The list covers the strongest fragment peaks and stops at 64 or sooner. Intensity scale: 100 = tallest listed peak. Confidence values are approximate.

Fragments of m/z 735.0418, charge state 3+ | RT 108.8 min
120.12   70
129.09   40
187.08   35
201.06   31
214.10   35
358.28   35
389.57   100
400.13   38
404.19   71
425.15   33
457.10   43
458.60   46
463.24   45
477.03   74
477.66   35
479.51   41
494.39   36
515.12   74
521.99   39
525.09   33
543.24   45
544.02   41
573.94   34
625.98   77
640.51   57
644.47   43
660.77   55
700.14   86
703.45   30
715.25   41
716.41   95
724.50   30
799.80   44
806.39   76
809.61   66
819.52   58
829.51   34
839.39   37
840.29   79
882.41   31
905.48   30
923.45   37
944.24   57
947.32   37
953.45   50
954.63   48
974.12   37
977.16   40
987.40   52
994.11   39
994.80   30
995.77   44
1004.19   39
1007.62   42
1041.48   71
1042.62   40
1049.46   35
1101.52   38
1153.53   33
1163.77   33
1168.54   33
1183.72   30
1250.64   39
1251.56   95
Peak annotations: y(7) (840.29), y(10) (1153.53), b(4) (400.13), b(8) (806.39), y(2)-H2O (214.10), a(1) (129.09), y(11)++ or b(12)++ (625.98), y(8) or b(9) (953.45), y(11) or b(12) (1250.64), imm. F (120.12)
Suggested sequence: RSGVDGPHFPLSLSTC(cam)LFGR
Confidence in the match: 90%
Modified residues: carbamidomethylation on C16; Monoisotopic mass: 2202.1004 Da; Mass error: +1.4 ppm; Backbone bonds with an ion: 4 of 19; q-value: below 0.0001; Organism: Homo sapiens; Observed mass: 2202.104 Da; Order not shown by the fragments: R1-V4, D5-H8, F9-P10, L11-L13, S14-R20

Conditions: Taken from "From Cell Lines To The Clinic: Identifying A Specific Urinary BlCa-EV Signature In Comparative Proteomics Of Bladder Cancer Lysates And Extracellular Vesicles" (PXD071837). The biological material was derived from Homo sapiens. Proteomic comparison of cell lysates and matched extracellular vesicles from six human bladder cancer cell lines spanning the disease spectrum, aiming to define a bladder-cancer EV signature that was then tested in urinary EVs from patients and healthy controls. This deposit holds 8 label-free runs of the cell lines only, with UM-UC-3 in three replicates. Digestion of the proteins employed trypsin. Note that the data were acquired on Orbitrap Eclipse with HCD fragmentation. Fragments were measured at unit resolution, so match them within 0.5 m/z.